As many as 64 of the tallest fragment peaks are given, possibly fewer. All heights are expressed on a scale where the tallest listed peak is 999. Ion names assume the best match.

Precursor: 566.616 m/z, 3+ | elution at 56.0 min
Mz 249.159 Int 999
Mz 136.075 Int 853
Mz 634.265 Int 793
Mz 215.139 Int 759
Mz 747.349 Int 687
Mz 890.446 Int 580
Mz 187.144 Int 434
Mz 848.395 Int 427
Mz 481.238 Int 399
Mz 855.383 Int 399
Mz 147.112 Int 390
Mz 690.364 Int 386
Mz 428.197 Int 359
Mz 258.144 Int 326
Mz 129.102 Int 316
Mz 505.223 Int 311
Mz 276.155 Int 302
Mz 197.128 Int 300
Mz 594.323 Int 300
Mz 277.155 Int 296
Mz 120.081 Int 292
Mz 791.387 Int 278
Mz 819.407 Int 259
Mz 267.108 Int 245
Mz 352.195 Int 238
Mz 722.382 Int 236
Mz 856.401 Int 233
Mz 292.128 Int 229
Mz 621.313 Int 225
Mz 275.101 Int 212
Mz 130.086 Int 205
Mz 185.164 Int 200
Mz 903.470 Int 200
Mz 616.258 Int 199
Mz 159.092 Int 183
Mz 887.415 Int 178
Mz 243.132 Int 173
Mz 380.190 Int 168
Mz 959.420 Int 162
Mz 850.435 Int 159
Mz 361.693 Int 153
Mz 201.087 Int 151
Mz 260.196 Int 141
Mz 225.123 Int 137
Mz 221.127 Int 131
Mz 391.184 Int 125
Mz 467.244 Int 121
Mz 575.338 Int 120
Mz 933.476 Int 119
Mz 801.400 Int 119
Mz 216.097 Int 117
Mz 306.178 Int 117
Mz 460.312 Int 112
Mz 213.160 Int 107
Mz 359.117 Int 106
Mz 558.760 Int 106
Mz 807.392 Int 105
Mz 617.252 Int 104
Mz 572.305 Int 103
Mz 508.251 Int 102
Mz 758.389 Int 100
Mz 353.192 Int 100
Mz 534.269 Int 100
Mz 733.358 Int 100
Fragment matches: 129.102 is y1-H2O | 130.086 is y1-NH3 | 147.112 is y1 | 187.144 is a2 | 197.128 is b2-H2O | 215.139 is b2 | 225.123 is int. EL-H2O | 243.132 is int. EL | 258.144 is y2-H2O | 267.108 is int. HE | 276.155 is y2 | 352.195 is b3 | 359.117 is int. END | 361.693 is b6++ | 380.190 is int. IHE | 391.184 is y3 | 467.244 is b8-H2O++ | 481.238 is b4 | 505.223 is y4 | 508.251 is int. HELQ | 594.323 is b5 | 616.258 is y5-H2O | 634.265 is y5 | 722.382 is b6 | 747.349 is y6 | 848.395 is y7 | 850.435 is b7 | 933.476 is b8-H2O | 959.420 is y8-NH3
Possible peptides:
  TIHELQQTLENDEK, 0.99
Formula: C71H116N20O28 | Calculated mass: 1696.8268 Da | Explained intensity: 50% | Bonds covered: 12 of 13 | From protein: THO complex subunit 7 (THOC7, Q6I9Y2) | Residues: 173-186 | Species: Homo sapiens | Neutral mass: 1696.826 Da | Residues the ladder does not order: T1-I2

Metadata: Taxon: Homo sapiens. Experimental condition: strain: K562; treatment: none (nuclear proteome); extract: nuclear extract, FASP digest; method: label-free, SAX fractionation; fraction: SAX pH 5. How were the ions fragmented? By HCD.